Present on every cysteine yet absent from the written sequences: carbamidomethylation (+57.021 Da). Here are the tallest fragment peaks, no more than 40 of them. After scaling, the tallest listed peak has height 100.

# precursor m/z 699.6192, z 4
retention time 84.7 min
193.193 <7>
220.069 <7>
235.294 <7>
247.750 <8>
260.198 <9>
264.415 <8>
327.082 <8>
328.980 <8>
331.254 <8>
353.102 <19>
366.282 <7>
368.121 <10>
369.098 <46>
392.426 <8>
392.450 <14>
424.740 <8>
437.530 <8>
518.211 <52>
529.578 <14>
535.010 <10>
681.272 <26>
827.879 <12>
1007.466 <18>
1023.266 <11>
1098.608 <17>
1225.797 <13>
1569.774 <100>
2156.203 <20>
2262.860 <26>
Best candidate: NHEHYLVNPFGLLYHEITASSLIK - tentative, 60%; else none of these - tentative, 40%
Assigned peaks: y2 at 260.20, y10 at 1098.61, b4 at 518.21, b5 at 681.27, b8 at 1007.47

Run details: The biological source of the sample is Schistosoma mansoni. Conditions of this sample: material: esophageal fragment; time: adult, 45 days after mouse infection. The digesting enzyme was trypsin.